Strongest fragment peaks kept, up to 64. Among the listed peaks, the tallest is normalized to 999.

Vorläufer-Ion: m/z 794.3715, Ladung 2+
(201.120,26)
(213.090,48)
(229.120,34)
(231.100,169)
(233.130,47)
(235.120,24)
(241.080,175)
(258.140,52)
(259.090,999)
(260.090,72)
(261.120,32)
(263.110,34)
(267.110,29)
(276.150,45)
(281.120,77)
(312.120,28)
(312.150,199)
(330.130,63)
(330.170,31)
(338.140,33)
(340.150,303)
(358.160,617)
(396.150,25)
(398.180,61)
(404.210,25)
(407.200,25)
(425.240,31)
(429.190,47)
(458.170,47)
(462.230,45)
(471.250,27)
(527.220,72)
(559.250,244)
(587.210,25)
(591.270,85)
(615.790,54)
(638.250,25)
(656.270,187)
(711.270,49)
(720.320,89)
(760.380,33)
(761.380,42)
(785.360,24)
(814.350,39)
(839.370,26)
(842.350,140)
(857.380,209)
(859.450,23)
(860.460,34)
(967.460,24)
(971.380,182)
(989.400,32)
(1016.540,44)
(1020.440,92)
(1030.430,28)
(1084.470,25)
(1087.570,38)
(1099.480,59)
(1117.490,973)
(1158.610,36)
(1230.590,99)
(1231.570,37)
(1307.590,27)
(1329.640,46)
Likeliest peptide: EEVIPYHEEWEK - 0.99
Molecular formula: C73H102N16O24
Theoretical neutral mass: 1586.7253 Da
Precursor mass error: +2.0 ppm
Explained intensity: 72%
Backbone bonds with an ion: 9 of 11
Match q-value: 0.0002
Protein: Long-chain specific acyl-CoA dehydrogenase, mitochondrial (Acadl, P15650)
Observed mass: 1586.728 Da
Explained peaks: 231.100 = a2, 241.080 = b2-18, 258.140 = y2-18, 259.090 = b2, 261.120 = int PY, 267.110 = int HE, 276.150 = y2, 330.170 = a3, 340.150 = b3-18, 358.160 = b3, 396.150 = int HEE, 398.180 = int PYH, 429.190 = y6^2, 462.230 = y3, 471.250 = b4, 527.220 = int PYHE, 559.250 = y8^2, 591.270 = y4, 615.790 = y9^2, 720.320 = y5, 785.360 = prec-18^2, 839.370 = y6-18, 857.380 = y6, 1020.440 = y7, 1099.480 = y8-18, 1117.490 = y8, 1230.590 = y9, 1329.640 = y10

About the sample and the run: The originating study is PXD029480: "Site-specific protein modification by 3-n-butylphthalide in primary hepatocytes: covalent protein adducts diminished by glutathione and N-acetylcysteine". The specimen is from Rattus norvegicus. The study compares the hepatotoxicity of 3-n-butylphthalide and its major metabolites in primary human and rat hepatocytes, and maps covalent protein adducts formed by the reactive metabolite 3-OH-NBP. It also tests whether glutathione or N-acetylcysteine reduces these adducts. The single deposited run appears to be a control sample from rat hepatocytes. Proteolysis: trypsin. Acquisition instrument: Q Exactive HF-X.